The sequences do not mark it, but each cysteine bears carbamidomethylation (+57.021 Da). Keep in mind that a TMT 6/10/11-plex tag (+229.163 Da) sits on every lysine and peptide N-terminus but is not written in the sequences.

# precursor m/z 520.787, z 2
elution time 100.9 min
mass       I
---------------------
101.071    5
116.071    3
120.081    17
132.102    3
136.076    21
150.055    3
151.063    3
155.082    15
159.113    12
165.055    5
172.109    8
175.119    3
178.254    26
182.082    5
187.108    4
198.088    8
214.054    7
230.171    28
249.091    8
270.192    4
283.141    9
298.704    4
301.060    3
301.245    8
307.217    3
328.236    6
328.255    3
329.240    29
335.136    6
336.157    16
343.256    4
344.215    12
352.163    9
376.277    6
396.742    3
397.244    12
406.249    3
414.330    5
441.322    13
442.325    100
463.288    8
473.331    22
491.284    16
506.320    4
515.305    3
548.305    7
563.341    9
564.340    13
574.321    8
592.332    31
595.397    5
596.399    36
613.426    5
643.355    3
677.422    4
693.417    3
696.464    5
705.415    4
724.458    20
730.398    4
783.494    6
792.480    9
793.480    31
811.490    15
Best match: NFTIPGY
How sure: 90%
Modifications: only the fixed ones
Molecular formula: C47[13C]4H74N9[15N]O13
Monoisotopic mass: 1039.5541 Da
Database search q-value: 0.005
Protein: Uncharacterized protein (Dhaf_1524, B8FP51)
Location: 351-357
Organism: Desulfitobacterium hafniense
Neutral mass: 1039.559 Da
Order taken from the database: P5-G6
Fragment assignments: 182.08: y_1, 336.16: y_3, 344.22: b_1, 491.28: b_2, 592.33: b_3, 705.42: b_4, 574.32: b_3-18, 463.29: a_2, 564.34: a_3, 677.42: a_4, 120.08: immonium F, 136.08: immonium Y, 230.17: tag ion

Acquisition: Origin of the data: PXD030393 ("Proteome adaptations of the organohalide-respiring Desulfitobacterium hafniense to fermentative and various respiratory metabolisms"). The biological material was derived from Desulfitobacterium hafniense DCB-2. The sample: strain: DCB-2; material: cells; extract: OFF-Gel peptide fraction; fraction: 06. The proteins were cleaved with trypsin. Spectra were recorded on Orbitrap Fusion Lumos using HCD fragmentation.